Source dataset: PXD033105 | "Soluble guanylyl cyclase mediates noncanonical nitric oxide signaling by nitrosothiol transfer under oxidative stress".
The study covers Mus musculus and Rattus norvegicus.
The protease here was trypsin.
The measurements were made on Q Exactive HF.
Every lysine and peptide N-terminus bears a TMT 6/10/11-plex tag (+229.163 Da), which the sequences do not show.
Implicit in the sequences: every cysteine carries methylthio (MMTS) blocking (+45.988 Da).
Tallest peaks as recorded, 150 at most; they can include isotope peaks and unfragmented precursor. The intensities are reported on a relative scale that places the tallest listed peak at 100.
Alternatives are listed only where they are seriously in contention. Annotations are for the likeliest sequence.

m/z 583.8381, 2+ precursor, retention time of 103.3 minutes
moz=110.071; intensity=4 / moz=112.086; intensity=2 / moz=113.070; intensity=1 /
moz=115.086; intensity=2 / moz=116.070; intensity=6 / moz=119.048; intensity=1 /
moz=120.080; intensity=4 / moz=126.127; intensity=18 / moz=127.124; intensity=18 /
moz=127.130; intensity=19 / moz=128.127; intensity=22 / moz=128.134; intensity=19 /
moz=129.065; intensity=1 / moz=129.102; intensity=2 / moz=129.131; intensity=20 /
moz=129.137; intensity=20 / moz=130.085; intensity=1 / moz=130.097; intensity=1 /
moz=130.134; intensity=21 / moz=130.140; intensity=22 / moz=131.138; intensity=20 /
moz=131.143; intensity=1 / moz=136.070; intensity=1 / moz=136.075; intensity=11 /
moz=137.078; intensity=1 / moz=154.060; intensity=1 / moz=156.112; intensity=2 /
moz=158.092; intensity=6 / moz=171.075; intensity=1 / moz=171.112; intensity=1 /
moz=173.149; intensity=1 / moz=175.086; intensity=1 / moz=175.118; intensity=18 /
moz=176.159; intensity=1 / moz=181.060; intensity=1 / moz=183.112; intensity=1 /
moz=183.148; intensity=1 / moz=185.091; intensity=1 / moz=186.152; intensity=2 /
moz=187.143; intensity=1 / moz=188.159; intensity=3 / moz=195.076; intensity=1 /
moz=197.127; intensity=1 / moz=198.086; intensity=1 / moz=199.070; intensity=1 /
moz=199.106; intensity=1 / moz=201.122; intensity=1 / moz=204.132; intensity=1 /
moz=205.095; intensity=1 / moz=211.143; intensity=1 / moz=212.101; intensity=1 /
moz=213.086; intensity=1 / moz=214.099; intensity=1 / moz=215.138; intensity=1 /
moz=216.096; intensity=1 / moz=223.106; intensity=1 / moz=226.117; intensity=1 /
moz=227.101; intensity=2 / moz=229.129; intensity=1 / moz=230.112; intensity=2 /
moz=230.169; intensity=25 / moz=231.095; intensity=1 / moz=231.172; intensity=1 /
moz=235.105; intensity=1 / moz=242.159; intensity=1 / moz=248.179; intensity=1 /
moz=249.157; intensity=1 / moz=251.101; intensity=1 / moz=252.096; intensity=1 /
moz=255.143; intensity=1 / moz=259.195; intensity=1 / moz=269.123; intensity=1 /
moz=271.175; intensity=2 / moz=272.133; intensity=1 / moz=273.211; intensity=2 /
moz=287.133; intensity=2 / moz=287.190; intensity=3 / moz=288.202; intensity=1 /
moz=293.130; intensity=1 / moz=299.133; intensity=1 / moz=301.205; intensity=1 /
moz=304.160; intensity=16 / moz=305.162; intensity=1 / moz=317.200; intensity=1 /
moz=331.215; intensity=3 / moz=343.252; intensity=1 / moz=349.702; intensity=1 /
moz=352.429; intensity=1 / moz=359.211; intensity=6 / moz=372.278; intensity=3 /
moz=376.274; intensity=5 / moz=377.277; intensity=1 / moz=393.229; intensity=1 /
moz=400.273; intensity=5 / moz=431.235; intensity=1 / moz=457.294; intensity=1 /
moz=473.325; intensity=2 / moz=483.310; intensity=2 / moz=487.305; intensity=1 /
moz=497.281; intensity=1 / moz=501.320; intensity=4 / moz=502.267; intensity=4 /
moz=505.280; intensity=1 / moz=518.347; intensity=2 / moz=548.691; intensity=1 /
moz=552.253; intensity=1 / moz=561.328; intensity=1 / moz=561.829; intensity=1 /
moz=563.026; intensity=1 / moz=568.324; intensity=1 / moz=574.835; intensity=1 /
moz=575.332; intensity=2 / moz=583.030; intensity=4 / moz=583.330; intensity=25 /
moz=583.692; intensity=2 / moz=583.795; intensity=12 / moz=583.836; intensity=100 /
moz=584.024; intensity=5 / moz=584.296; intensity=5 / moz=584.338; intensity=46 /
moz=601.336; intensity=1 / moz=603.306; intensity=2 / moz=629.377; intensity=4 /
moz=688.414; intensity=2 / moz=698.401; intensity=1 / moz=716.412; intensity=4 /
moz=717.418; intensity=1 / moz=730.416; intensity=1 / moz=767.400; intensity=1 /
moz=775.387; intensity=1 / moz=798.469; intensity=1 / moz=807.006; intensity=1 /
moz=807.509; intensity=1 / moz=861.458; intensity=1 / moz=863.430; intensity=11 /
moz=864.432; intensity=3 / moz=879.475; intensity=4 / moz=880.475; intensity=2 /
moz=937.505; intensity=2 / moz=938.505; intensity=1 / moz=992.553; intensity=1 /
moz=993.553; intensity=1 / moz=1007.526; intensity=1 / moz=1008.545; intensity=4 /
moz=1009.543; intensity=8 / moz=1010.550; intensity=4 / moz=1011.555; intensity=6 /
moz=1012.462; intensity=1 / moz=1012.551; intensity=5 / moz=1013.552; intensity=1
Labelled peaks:
  112.09 immonium R-NH3
  126.13 reporter
  127.12 reporter
  127.13 reporter
  128.13 reporter
  128.13 reporter
  129.13 reporter
  129.14 reporter
  130.13 reporter
  130.14 reporter
  131.14 reporter
  131.14 reporter
  136.08 immonium Y
  137.08 immonium Y M+1
  158.09 y1-NH3
  175.12 y1
  230.17 whole tag
  231.17 whole tag M+1
  259.20 a1
  271.18 y2-NH3
  287.19 b1
  288.20 y2
  372.28 a2
  400.27 b2
  473.33 a3
  483.31 b3-H2O
  501.32 b3
  574.84 precursor-H2O^2+
  575.33 precursor-NH3^2+
  583.84 precursor^2+
  584.34 precursor^2+ M+1
  629.38 b4
  688.41 a5
  698.40 b5-H2O
  716.41 b5
  717.42 b5 M+1
  767.40 y6
  861.46 b6-H2O
  879.48 b6
  880.48 b6 M+1
  992.55 b7
  993.55 b7 M+1
Leading candidate: GLTQSYLR - 99%
Bond coverage: 7 of 7
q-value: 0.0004
Measured neutral mass: 1165.662 Da
Order not fixed by the main ion series: none